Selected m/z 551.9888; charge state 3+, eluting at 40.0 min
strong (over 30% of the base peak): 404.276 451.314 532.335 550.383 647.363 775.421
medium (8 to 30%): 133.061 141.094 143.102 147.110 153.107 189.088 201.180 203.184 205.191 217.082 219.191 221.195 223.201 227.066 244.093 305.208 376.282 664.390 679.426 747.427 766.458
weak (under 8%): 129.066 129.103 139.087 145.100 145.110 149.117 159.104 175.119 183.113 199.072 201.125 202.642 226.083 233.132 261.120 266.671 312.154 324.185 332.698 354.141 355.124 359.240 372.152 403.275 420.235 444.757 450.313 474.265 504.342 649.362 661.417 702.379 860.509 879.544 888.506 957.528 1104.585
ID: [+304.2054]-VQDQLSEVK[+304.2054]
Estimated confidence: almost certain, 99%
Lower-ranked matches: none
Modifications: an iTRAQ 8-plex tag on the N-terminus and an iTRAQ 8-plex tag on K9
Chemical formula: C58[13C]14H124N18[15N]2O23
Calculated monoisotopic mass: 1652.9559 Da
Precursor error: -6.8 ppm
Matched intensity: 60%
Bond coverage: 8 of 8
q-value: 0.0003
Stretches of unproven order: none
Peaks accounted for:
404.276	b1
451.314	y1
775.421	b4
647.363	b3
532.335	b2
550.383	y2
766.458	y4
244.093	int QD
217.082	int SE
747.427	a4
679.426	y3
376.282	a1
189.088	int SE-28
888.506	b5
199.072	int SE-18
957.528	b6-18
372.152	int QDQ
661.417	y3-18
504.342	a2
879.544	y5
1104.585	b7
860.509	a5

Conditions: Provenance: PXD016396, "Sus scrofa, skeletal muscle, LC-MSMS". Organism of origin: Sus scrofa domesticus. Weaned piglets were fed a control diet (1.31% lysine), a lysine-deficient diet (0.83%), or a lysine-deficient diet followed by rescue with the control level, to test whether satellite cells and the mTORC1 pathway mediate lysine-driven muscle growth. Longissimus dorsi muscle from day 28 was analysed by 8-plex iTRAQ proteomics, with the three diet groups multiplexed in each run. Conditions of this sample: run type: fraction series; strain: Duroc x Landrace x Large White crossbred; material: longissimus dorsi skeletal muscle; multiplexed diets: control (1.31% lysine), lysine deficiency (0.83% lysine), lysine rescue, pooled reference; fraction: 8. The digest was prepared with trypsin. Instrument: Orbitrap Fusion, HCD.